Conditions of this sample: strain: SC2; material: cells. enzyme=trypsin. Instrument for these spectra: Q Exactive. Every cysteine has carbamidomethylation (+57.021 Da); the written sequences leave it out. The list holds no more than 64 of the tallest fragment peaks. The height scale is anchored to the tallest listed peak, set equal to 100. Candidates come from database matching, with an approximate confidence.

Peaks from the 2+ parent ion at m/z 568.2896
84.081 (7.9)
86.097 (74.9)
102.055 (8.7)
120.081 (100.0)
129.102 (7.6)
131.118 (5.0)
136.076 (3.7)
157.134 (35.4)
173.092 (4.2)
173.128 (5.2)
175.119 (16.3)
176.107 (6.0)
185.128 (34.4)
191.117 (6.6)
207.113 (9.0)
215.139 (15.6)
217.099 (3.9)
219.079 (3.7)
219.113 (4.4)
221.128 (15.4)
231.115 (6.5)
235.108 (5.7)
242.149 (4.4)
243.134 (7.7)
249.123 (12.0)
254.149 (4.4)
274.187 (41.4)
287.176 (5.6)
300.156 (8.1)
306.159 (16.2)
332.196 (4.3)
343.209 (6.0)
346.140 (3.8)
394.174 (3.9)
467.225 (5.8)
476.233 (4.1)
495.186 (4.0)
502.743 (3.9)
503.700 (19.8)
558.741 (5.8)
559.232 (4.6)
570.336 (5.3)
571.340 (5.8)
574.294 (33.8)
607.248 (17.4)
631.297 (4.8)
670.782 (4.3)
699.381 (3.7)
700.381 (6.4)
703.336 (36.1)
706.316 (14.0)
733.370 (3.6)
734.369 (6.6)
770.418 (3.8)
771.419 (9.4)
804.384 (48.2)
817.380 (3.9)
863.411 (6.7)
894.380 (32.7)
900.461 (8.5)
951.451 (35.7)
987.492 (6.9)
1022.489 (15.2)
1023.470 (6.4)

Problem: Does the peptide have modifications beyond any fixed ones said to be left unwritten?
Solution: Modifications to report: none.

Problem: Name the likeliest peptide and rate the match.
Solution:
* LAFTEGQDVR, probability 99%

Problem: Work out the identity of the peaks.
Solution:
immonium L/I 86.10
immonium E 102.06
immonium F 120.08
a2 157.13
y1 175.12
b2 185.13
int. AF-CO 191.12
int. AF 219.11
int. FT-CO 221.13
int. FT 249.12
y2 274.19
b3 332.20
y8-H2O²⁺ 467.23
y8²⁺ 476.23
y9-H2O²⁺ 502.74
y5 574.29
y6 703.34
y7 804.38
y8 951.45
y9 1022.49

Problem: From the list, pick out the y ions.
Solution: y1, y2, y5, y6, y7, y8 and y9.